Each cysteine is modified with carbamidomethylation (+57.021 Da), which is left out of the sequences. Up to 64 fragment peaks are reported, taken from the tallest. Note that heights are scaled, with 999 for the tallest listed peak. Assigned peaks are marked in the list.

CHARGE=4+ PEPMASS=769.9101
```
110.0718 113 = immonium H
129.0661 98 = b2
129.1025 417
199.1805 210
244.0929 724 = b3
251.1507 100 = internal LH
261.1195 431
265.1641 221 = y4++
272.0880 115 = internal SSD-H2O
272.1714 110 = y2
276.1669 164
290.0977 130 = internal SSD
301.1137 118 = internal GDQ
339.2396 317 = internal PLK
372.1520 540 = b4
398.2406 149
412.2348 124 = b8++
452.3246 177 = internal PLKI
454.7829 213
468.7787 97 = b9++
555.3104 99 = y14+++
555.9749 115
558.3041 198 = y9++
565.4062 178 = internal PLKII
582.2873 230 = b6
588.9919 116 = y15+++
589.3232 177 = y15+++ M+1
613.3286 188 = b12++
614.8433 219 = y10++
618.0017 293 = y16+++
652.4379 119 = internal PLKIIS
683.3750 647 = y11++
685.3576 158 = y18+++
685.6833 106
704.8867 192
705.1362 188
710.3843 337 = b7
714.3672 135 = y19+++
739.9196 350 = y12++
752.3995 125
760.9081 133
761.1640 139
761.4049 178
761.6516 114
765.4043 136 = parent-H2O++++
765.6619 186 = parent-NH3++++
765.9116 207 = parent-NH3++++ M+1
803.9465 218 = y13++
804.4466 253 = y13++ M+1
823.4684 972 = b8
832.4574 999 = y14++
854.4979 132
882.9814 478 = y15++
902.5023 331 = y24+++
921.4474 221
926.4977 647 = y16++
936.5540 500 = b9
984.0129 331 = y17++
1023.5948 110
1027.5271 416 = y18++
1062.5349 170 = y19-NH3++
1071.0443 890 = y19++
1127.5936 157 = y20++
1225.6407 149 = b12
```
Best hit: AGDQPLKIISSDSTGQLHLLMVNETRPR - 0.99
Formula: C131H222N40O43S
Monoisotopic mass: 3075.6135 Da
Precursor error: -0.7 ppm
Bonds covered: 19 of 27
Species: Homo sapiens
Observed mass: 3075.611 Da
Residues the ladder does not order: A1-G2, P5-L6, L20-E24, T25-R26, P27-R28

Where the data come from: The sample was sourced from Homo sapiens. Digestion enzyme: trypsin. Fragmentation | HCD.